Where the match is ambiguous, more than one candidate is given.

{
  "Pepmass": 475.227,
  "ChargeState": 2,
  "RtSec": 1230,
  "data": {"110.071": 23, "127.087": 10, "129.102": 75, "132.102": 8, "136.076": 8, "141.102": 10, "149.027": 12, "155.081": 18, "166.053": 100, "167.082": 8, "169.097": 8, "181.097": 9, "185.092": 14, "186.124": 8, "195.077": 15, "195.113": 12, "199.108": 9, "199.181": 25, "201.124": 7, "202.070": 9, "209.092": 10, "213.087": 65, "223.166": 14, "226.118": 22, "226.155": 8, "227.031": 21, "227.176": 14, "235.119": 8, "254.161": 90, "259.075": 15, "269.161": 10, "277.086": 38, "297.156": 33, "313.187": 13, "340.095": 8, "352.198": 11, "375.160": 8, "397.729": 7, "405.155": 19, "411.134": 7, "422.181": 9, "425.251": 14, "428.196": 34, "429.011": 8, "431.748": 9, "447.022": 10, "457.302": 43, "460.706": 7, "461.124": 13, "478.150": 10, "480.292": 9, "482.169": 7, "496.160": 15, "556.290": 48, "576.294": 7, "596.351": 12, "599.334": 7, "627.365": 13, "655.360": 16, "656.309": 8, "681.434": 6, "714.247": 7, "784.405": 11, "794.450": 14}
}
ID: KPGAAMVEM[Oxidation]
Match confidence: very strong
PTMs: oxidation on M9
Elemental formula: C39H68N10O13S2
Share of listed intensity explained: 30%
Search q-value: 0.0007
Protein: Heterogeneous nuclear ribonucleoprotein L (HNRNPL, P14866)
Taxon: Homo sapiens
Precursor neutral mass: 948.439 Da
Fragment annotation: 166.053 -> y1, 556.290 -> b6, 277.086 -> y2-H2O, 428.196 -> PGAAM internal, 297.156 -> PGAA internal, 226.118 -> PGA internal, 655.360 -> b7, 425.251 -> b5, 627.365 -> a7, 784.405 -> b8, 169.097 -> b4-NH3^2, 226.155 -> b2

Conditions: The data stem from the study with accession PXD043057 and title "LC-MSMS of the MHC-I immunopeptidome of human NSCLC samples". Material from Homo sapiens was analysed. The peptides under study were measured in the absence of a protease digestion step. Spectra from orbitrap.